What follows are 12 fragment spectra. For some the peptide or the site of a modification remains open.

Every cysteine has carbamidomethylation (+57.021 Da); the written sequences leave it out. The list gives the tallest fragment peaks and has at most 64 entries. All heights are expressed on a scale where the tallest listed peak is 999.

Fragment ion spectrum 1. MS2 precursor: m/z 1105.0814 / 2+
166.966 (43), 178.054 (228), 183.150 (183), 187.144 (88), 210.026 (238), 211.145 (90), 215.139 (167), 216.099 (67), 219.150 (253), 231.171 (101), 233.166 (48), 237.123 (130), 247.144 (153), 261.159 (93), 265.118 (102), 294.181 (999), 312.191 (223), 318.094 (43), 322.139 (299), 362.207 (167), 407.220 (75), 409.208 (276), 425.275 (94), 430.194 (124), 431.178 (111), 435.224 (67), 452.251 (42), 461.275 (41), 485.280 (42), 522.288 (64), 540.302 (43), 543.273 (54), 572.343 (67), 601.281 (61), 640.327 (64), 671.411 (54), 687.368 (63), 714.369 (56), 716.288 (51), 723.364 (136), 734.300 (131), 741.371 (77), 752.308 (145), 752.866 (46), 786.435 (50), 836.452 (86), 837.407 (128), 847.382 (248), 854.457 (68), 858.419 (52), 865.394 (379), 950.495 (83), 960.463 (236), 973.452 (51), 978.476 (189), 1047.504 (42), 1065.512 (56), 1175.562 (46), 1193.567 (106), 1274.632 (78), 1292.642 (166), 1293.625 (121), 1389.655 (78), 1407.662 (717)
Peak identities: 231.171 = y2 | 237.123 = a2 | 265.118 = b2 | 294.181 = int. PIT-H2O | 312.191 = int. PIT | 318.094 = int. SDD | 322.139 = b3 | 362.207 = int. TLF | 425.275 = int. PITL | 430.194 = int. SQVD | 431.178 = int. ISDD | 435.224 = b4 | 461.275 = int. TLFV | 572.343 = int. PITLF | 671.411 = int. PITLFV | 734.300 = b7-H2O | 752.308 = b7 | 847.382 = b8-H2O | 865.394 = b8 | 960.463 = b9-H2O | 978.476 = b9 | 1047.504 = b10-H2O | 1065.512 = b10 | 1175.562 = b11-H2O | 1193.567 = b11 | 1274.632 = b12-H2O | 1292.642 = b12 | 1389.655 = b13-H2O | 1407.662 = b13
Putative peptide: TYGISDDIISQVDPITLFVL
Probability correct: 0.99
Lower-ranked matches: none found
Modifications: none | Protein: Fatty acid synthase subunit alpha (FAS2, P19097) | Protein's organism: Saccharomyces cerevisiae | Measured neutral mass: 2208.148 Da | Specificity: one end was not made by the enzyme

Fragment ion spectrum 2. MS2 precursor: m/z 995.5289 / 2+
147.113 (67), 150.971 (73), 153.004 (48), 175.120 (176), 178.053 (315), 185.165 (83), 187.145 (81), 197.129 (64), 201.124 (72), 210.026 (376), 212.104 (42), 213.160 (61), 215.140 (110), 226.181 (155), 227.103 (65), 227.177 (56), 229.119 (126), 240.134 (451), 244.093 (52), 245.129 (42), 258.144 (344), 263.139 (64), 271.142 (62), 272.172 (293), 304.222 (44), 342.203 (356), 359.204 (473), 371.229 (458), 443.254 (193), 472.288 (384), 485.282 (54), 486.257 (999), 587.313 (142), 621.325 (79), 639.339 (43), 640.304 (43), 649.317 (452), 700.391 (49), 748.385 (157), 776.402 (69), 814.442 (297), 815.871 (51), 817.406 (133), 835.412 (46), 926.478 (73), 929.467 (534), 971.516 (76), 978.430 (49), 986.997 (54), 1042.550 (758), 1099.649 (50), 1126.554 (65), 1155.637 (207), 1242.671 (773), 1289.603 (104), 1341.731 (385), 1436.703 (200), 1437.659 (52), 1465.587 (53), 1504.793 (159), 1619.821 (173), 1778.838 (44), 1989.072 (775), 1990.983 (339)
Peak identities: 175.120 = y1 | 201.124 = int. SI | 227.177 = int. LL | 229.119 = int. LD | 240.134 = b2-H2O | 258.144 = b2 | 263.139 = int. YV | 272.172 = y2 | 342.203 = int. LLD | 359.204 = y3 | 371.229 = b3 | 472.288 = y4 | 486.257 = b4 | 587.313 = y5 | 621.325 = a5 | 649.317 = b5 | 700.391 = y6 | 748.385 = b6 | 814.442 = y7 | 817.406 = b7-H2O | 835.412 = b7 | 929.467 = y8 | 986.997 = prec-NH3++ | 1042.550 = y9 | 1155.637 = y10 | 1242.671 = y11 | 1341.731 = y12 | 1504.793 = y13 | 1619.821 = y14
Putative peptide: [Carbamyl]-TLLDYVSILDNLDLSPR
Probability correct: 0.90
Lower-ranked matches: none found
Modifications: carbamylation on the N-terminus | Protein: [NU+] prion formation protein 1 (NEW1, Q08972) | Protein's organism: Saccharomyces cerevisiae | Measured neutral mass: 1989.043 Da

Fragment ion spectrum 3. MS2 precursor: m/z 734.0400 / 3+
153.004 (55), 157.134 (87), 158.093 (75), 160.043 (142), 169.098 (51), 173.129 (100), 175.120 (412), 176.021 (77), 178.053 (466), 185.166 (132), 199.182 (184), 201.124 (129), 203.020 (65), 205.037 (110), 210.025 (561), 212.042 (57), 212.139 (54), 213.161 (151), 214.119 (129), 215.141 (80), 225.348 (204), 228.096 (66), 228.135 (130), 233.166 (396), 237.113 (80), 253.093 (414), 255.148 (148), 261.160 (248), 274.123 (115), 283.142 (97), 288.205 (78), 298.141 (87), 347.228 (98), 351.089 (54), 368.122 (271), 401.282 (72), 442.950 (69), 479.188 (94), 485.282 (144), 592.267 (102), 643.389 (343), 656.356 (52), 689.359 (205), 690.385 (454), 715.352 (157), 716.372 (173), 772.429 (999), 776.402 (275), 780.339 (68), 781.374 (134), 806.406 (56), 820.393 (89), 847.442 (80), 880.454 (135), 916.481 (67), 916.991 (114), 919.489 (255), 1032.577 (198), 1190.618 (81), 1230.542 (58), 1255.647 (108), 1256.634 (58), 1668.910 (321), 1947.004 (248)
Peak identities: 158.093 = y1-NH3 | 175.120 = y1 | 715.352 = b11-NH3++ | 806.406 = b6
Putative peptide: QHQQRQQQQQQQSRHAR
Probability correct: 0.25
Lower-ranked matches: DHDYPLLRPTTEEAVDTVK via the M+1 peak (prob. 0.20); something else (prob. 0.55)
Measured neutral mass: 2199.098 Da

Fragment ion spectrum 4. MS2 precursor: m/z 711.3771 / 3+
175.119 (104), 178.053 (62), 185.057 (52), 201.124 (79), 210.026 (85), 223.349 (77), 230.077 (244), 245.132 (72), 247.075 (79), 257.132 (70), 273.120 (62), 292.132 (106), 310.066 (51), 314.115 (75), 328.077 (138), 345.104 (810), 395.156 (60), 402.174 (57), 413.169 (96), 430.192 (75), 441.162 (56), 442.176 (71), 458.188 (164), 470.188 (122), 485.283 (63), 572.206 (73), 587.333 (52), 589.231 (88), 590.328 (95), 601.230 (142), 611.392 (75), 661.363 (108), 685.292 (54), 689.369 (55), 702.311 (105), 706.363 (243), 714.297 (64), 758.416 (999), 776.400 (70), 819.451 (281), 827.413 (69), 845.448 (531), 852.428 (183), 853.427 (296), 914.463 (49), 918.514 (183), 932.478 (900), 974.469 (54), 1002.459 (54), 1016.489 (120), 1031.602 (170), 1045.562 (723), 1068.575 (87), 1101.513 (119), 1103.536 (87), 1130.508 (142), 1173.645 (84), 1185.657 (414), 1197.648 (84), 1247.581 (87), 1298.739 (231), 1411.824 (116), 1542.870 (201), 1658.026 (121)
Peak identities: 247.075 = b2 | 706.363 = y6 | 819.451 = y7 | 918.514 = y8 | 1031.602 = y9
Putative peptide: MDGVDQLNNILVIGMTNRK via the M+1 peak
Probability correct: 0.80
Lower-ranked matches: something else (prob. 0.20)
Measured neutral mass: 2131.109 Da (M+1 peak)

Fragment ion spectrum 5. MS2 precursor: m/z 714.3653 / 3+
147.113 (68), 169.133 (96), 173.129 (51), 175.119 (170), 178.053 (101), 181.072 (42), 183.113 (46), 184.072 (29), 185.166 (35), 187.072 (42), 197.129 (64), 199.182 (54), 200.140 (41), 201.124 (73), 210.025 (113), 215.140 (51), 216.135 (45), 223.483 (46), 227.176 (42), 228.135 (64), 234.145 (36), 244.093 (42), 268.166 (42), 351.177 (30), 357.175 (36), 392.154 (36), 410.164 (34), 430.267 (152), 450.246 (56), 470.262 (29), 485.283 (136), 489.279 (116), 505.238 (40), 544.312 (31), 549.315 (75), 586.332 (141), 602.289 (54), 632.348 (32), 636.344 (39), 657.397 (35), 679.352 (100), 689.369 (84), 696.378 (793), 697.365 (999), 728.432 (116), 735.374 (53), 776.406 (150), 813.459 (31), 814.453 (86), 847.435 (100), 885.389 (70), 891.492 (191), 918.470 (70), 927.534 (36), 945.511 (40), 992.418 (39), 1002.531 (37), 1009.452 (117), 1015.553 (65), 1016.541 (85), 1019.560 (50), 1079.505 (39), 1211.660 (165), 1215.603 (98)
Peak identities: 147.113 = y1 | 181.072 = b1 | 216.135 = y2-H2O | 234.145 = y2 | 351.177 = b3 | 430.267 = y4 | 450.246 = b4 | 505.238 = b9++ | 544.312 = y5 | 549.315 = b5 | 657.397 = y6 | 728.432 = y7 | 735.374 = b7 | 891.492 = y8 | 992.418 = b9-NH3 | 1002.531 = y9-NH3 | 1009.452 = b9 | 1019.560 = y9
Putative peptide: [Carbamyl]-HLGVVGECNIQYALNPVSK
Probability correct: 0.90
Lower-ranked matches: none found
Modifications: carbamylation on the N-terminus | Protein: Multifunctional protein URA2 (URA2, P07259) | Protein's organism: Saccharomyces cerevisiae | Measured neutral mass: 2140.074 Da

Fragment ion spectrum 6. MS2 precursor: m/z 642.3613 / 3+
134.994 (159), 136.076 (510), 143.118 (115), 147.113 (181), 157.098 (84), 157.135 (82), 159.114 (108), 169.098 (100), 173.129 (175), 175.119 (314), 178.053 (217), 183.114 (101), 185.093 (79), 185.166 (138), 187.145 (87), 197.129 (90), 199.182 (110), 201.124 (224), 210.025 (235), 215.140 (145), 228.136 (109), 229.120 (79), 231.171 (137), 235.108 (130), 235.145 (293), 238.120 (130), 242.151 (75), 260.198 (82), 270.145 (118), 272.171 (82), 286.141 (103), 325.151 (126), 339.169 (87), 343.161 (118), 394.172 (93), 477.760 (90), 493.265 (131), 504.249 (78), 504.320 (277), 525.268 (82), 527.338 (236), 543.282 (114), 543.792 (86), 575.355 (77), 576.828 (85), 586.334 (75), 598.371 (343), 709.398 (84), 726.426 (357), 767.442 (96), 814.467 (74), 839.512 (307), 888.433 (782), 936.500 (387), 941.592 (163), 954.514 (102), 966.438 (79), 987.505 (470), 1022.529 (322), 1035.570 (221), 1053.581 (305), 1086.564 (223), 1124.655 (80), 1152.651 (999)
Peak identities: 175.119 = y1 | 228.136 = int. AGV | 272.171 = y2 | 527.338 = y5 | 543.792 = b9++ | 598.371 = y6 | 709.398 = y7-NH3 | 726.426 = y7 | 839.512 = y8 | 888.433 = b7 | 987.505 = b8 | 1086.564 = b9 | 1152.651 = y11
Putative peptide: [Carbamyl]-EHRPPIDVVIQAGVVPR
Probability correct: 0.40
Lower-ranked matches: something else (prob. 0.60)
Measured neutral mass: 1924.062 Da

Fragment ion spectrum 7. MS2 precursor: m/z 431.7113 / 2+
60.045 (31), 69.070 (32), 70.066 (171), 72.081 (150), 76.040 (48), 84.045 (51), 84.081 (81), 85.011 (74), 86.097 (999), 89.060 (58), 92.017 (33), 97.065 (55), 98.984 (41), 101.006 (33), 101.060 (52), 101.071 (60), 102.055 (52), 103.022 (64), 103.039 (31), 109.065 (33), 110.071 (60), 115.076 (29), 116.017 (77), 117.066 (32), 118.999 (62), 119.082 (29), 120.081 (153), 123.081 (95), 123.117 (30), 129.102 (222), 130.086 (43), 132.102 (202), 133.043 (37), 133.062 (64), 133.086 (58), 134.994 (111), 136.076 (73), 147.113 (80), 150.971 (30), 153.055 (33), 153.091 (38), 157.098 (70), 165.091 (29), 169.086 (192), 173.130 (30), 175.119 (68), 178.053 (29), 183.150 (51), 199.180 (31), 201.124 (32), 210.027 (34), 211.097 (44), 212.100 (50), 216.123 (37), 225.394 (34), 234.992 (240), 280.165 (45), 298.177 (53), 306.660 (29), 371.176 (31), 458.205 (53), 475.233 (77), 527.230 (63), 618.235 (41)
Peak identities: 60.045 = a1 | 70.066 = P immonium | 86.097 = L/I immonium | 132.102 = y1 | 133.043 = C(cam) immonium | 157.098 = a2 | 280.165 = b3-H2O | 298.177 = b3 | 371.176 = int. PIC | 458.205 = b4 | 618.235 = b5
Putative peptide: SPICCIL
Probability correct: 0.45
Lower-ranked matches: something else (prob. 0.55)
Measured neutral mass: 861.408 Da

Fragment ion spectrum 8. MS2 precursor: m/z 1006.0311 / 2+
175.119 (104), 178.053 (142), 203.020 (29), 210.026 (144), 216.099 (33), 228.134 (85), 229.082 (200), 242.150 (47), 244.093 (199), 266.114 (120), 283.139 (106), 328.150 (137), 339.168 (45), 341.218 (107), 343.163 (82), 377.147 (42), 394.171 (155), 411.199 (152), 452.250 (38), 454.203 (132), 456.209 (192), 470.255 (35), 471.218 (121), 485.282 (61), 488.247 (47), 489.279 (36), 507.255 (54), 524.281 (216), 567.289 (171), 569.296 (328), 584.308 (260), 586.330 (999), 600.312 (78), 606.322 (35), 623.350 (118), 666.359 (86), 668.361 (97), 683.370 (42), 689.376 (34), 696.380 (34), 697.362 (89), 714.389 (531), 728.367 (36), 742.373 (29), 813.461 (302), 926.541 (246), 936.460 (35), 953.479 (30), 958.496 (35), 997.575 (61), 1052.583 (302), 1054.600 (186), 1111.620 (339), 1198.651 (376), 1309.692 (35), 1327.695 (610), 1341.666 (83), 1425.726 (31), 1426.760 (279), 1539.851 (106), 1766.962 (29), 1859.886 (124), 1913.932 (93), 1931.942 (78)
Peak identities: 175.119 = y1 | 343.163 = b4 | 584.308 = b6 | 1426.760 = y12
Putative peptide: AAAELQSRHMESLQAVLR via the M+1 peak
Probability correct: 0.25
Lower-ranked matches: something else (prob. 0.75)
Measured neutral mass: 2010.048 Da (M+1 peak)

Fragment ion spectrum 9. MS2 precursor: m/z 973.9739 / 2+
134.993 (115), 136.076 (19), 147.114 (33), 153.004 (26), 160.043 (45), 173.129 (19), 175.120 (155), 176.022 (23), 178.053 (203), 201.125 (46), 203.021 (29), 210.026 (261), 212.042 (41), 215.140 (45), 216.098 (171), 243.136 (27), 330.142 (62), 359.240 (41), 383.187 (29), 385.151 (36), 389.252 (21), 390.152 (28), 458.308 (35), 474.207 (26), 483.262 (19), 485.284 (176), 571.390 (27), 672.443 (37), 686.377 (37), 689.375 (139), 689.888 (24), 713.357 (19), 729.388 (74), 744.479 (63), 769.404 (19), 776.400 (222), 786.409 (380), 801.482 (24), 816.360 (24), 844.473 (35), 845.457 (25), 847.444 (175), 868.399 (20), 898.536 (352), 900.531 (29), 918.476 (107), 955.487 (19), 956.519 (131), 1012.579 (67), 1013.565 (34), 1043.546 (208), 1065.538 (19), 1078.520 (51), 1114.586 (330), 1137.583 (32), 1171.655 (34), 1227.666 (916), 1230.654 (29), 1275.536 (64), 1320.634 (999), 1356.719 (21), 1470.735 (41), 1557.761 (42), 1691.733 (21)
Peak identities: 175.120 = y1 | 216.098 = int. ASG | 389.252 = y3 | 729.388 = y6 | 786.409 = y7 | 956.519 = y9 | 1043.546 = y10 | 1114.586 = y11 | 1227.666 = y12 | 1356.719 = y13 | 1470.735 = y14 | 1557.761 = y15
Putative peptide: STNSSNELASGIGPNELTR
Probability correct: 0.99
Lower-ranked matches: none found
Modifications: none | Protein: SIT4-associating protein SAP190 (SAP190, P36123) | Protein's organism: Saccharomyces cerevisiae | Measured neutral mass: 1945.933 Da | Specificity: one end was not made by the enzyme

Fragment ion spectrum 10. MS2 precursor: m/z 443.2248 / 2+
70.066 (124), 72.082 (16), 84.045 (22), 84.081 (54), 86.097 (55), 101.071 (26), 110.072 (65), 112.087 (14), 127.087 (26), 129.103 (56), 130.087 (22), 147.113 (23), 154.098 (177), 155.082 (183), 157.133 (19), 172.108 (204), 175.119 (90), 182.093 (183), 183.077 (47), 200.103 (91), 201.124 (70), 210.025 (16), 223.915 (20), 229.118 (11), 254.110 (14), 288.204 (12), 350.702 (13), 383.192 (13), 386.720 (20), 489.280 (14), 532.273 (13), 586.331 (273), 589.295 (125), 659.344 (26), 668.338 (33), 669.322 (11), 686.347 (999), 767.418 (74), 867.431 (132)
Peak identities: -
Putative peptide: not identified
Measured neutral mass: 884.435 Da

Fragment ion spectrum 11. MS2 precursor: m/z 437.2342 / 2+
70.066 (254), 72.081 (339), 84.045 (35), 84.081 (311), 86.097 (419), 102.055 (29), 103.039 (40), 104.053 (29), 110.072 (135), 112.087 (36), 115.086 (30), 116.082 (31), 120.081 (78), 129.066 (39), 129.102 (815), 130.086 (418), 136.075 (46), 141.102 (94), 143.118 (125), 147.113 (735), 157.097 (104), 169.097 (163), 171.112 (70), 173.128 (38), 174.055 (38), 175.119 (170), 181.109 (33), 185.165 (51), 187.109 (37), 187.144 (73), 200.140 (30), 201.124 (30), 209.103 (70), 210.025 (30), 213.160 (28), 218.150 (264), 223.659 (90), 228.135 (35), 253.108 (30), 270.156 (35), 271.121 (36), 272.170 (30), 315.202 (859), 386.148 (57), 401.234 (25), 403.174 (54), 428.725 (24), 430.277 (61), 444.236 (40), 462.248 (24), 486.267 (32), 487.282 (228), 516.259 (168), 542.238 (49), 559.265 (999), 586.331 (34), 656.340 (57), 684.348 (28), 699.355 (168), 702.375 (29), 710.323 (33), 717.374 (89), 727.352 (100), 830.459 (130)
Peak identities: 70.066 = P immonium | 84.081 = K-NH3 immonium | 86.097 = L/I immonium | 104.053 = M immonium | 112.087 = R-NH3 immonium | 129.102 = a1 | 130.086 = y1-NH3 | 141.102 = int. PA-CO | 147.113 = y1 | 157.097 = b1 | 169.097 = int. PA | 200.140 = y2-H2O | 201.124 = y2-NH3 | 218.150 = y2 | 315.202 = y3 | 403.174 = int. MRD | 428.725 = prec-NH3++ | 444.236 = b3 | 542.238 = b4-NH3 | 559.265 = b4 | 586.331 = y5 | 699.355 = y6-H2O | 710.323 = b6-NH3 | 717.374 = y6 | 727.352 = b6
Putative peptide: [Carbamyl]-IMRDPAK
Probability correct: 0.85
Lower-ranked matches: something else (prob. 0.15)
Modifications: carbamylation on the N-terminus | Measured neutral mass: 872.454 Da

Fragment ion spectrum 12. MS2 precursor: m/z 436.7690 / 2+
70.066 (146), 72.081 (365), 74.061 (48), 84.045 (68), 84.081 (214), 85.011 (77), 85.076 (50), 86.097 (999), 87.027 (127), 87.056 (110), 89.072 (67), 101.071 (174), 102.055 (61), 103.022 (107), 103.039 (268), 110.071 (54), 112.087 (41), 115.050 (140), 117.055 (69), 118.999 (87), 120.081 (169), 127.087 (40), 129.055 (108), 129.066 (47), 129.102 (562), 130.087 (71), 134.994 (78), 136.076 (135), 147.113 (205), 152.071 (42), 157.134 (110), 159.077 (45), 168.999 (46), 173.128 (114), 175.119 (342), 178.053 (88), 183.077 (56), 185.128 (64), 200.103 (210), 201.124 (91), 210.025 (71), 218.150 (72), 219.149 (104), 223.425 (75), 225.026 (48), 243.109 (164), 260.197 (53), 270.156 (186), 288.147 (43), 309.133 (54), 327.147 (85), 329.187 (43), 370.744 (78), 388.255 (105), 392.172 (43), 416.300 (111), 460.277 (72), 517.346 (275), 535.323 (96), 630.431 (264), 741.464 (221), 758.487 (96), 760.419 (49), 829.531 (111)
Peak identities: -
Putative peptide: unknown
Measured neutral mass: 871.523 Da

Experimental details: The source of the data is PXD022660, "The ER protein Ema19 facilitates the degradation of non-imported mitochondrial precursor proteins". The study's record names Chlamydomonas reinhardtii and Saccharomyces cerevisiae. Enzyme used for proteolysis: trypsin. Spectrometer: Q Exactive HF. Processing: isotope clusters collapsed and converted to charge 1; other peaks left as measured.